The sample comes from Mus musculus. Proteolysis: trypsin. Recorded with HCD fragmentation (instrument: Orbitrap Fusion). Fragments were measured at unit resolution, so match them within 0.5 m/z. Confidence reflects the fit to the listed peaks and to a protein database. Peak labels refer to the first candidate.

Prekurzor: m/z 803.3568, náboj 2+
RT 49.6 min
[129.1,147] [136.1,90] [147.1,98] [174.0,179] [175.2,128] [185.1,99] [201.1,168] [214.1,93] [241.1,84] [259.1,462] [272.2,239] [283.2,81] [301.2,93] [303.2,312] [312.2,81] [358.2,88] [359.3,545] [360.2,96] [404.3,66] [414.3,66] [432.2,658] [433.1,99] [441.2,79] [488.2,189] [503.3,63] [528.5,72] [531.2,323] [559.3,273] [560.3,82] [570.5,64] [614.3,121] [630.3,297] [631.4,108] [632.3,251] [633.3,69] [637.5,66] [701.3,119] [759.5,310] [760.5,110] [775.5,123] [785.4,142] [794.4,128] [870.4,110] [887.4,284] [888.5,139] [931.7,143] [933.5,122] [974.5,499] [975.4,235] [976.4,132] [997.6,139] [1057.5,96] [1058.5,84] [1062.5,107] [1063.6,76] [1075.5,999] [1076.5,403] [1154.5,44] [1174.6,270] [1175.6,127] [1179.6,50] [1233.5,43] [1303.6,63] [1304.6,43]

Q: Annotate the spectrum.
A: 175.2 y1 | 272.2 y2 | 359.3 y3 | 488.2 y4 | 559.3 y5 | 630.3 y6 | 759.5 y7 | 887.4 y8 | 974.5 y9 | 1075.5 y10 | 1174.6 y11 | 1303.6 y12 | 174.0 b1 | 303.2 b2 | 432.2 b3 | 531.2 b4 | 632.3 b5 | 976.4 b8 | 870.4 y8-NH3 | 1057.5 y10-H2O | 414.3 b3-H2O | 614.3 b5-H2O | 701.3 b6-H2O | 404.3 a3 | 503.3 a4 | 794.4 p-H2O^2 | 360.2 y3 isotope | 433.1 b3 isotope | 560.3 y5 isotope | 631.4 y6 isotope | 633.3 b5 isotope | 760.5 y7 isotope | 888.5 y8 isotope | 975.4 y9 isotope | 1076.5 y10 isotope | 1175.6 y11 isotope | 1304.6 y12 isotope

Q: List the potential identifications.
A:
#1 [Acetyl]-MEEVTSQEAAESPR, 0.99

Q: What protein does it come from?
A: Zinc finger protein 655 (Znf655, Q9CZP3), residues 1 to 14; the same sequence is also encoded elsewhere (other genes: 1).

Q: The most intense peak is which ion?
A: The peak at m/z 1075.5 comes from y10, that is, the last 10 residues (TSQEAAESPR), charge 1+.

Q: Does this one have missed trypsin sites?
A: Count: 0.

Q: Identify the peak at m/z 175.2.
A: It is y1 at m/z 175.2: the last residue (R), charge 1+.